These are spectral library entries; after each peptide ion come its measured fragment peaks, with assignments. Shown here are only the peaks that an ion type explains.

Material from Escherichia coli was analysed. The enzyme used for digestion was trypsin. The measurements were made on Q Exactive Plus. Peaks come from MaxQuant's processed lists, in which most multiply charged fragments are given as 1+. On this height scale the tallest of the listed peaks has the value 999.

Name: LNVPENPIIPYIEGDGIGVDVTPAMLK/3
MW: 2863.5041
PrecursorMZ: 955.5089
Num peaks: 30
228.134 190 b2
233.128 69 internal-PY-CO
260.197 57 y2
261.123 147 internal-PY
327.203 81 b3
341.146 180 internal-PEN
374.207 101 y3-NH3
503.249 146 internal-PYIE
551.284 120 internal-PENPI
559.328 414 y5
650.320 45 b6-NH3
660.374 200 y6
664.366 192 internal-PENPII
667.340 129 b6
675.297 147 internal-PYIEGD
759.443 130 y7
860.450 91 b8-NH3
874.468 420 y8
877.477 123 b8
962.571 47 a9
973.535 374 y9
990.560 529 b9
1030.558 999 y10
1143.644 48 y11
1200.664 104 y12
1250.681 46 b11
1363.757 41 b12
1372.714 92 y14
1501.752 73 y15
1874.953 332 y18
Assignment confidence: 99%

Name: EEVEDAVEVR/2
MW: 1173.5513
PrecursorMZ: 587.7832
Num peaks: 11
175.118 148 y1
231.097 418 a2
241.082 96 b2-H2O
259.093 236 b2
340.149 269 b3-H2O
403.229 472 y3
502.297 253 y4
573.332 479 y5
688.365 921 y6
817.407 999 y7
916.462 520 y8
Assignment confidence: 99%